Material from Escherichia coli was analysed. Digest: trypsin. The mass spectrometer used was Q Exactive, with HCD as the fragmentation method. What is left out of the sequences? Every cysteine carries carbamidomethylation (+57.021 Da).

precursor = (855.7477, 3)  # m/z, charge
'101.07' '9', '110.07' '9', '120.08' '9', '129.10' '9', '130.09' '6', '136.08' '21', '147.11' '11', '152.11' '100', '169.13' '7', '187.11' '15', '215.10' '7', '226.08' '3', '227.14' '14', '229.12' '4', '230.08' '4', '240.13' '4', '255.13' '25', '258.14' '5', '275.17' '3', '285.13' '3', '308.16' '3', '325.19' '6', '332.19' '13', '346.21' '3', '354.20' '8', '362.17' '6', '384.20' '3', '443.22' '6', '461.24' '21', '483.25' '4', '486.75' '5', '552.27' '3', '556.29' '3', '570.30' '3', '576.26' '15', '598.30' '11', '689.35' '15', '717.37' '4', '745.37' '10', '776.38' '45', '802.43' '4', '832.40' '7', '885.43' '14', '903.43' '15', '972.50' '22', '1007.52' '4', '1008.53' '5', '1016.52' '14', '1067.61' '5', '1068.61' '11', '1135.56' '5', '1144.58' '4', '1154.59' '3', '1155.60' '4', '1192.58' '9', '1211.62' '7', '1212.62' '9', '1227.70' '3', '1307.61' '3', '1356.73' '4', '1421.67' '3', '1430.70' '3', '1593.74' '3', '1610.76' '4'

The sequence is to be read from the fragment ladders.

Neutral mass 2564.221 Da (precursor m/z 855.7477, 3+).

y ions, from the C-terminus, starting at water plus a proton (19.018):
y1 147.11: +128.09 = K
y2 275.17: +128.06 = Q
y3 332.19: +57.02 = G
y5 576.26: +244.07 = a gap consistent with D + E, or M(+15.99) + P
y6 689.35: +113.09 = L/I
y7 776.38: +87.03 = S
y(n) 972.50: +196.12 = a gap consistent with P + V
y(n) 1135.56: +163.06 = Y
y(n) 1192.58: +57.02 = G
y(n) 1307.61: +115.03 = D
y(n) 1421.67: +114.06 = N
Delta mass, final y ion to intact peptide (MH+): 1143.56 = a gap, left open

From a start of one proton (1.007), the b ions read from the N-terminal end:
b2 215.10: +214.09 = a gap consistent with D + V
b3 362.17: +147.07 = F
b4 461.24: +99.07 = V
b5 598.30: +137.06 = H
b6 745.37: +147.07 = F
b7 832.40: +87.03 = S
b8 903.43: +71.03 = A
b9 1016.52: +113.09 = L/I
b10 1144.58: +128.06 = Q
b(n) 1593.74: +449.16 = a gap, left open

The steps fix {214.09}FVHFSALQNDGY{196.12}SL{244.07}GQK, where a mass stands for residues that they leave open. Read L as L or I.

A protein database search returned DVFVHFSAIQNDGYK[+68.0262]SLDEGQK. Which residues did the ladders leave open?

DV weighs 214.095, for the gap of 214.09.
K[+68.0262] weighs 196.121, for the gap of 196.12.
DE weighs 244.070, for the gap of 244.07.
Its calculated mass is 2564.218 Da, and the precursor gives 2564.221.

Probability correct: 0.99
Fragment annotation:
- y1, 147.11
- y2, 275.17
- y3, 332.19
- y5, 576.26
- y6, 689.35
- y7, 776.38
- y8, 972.50
- y8++, 486.75
- y9, 1135.56
- y10, 1192.58
- y11, 1307.61
- y12, 1421.67
- b2, 215.10
- b3, 362.17
- b4, 461.24
- b5, 598.30
- b6, 745.37
- b7, 832.40
- b8, 903.43
- b9, 1016.52
- b10, 1144.58
- b14, 1593.74
- y1-H2O, 129.10
- y1-NH3, 130.09
- y2-NH3, 258.14
- b4-H2O, 443.22
- b8-H2O, 885.43
- a2, 187.11
- a5, 570.30
- a6, 717.37
- int. LD, 229.12
- int. ND, 230.08
- int. HF, 285.13
- int. FVH, 384.20
- immonium Q, 101.07
- immonium H, 110.07
- immonium F, 120.08
- immonium Y, 136.08